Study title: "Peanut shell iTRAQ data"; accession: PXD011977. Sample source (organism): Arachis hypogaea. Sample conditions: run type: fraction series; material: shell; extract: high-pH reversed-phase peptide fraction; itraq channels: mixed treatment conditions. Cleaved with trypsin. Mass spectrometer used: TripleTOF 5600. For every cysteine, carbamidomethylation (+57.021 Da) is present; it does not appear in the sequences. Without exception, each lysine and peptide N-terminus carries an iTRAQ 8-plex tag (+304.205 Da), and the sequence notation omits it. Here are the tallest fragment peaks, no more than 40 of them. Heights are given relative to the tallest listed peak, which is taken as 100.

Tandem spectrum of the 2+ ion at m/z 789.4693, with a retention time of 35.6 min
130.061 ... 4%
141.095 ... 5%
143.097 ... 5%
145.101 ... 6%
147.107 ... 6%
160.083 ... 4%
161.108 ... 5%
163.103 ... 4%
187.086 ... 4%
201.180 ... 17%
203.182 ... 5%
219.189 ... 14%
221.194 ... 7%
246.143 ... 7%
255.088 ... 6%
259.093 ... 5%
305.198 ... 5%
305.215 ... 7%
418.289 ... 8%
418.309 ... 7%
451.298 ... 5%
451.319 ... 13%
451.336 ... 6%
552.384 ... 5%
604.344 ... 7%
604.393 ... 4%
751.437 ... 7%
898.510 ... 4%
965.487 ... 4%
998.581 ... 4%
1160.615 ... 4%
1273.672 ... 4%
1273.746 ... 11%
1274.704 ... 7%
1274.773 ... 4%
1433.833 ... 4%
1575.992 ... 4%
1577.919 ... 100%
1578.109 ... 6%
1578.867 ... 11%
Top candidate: LGEFFQTK
Assignment confidence: probable, 90%
Modifications: only the fixed ones
Theoretical neutral mass: 1576.9075 Da
Error: +10.5 ppm
Backbone bonds with an ion: 4 of 7
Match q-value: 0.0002
Order not shown by the fragments: G2-F4, Q6-T7
Peaks accounted for:
| m/z | ion |
|---|---|
| 451.319 | y1 |
| 1160.615 | y7 |
| 418.289 | b1 |
| 751.437 | b4 |
| 898.510 | b5 |
| 1577.919 | prec |
| 305.215 | tag ion |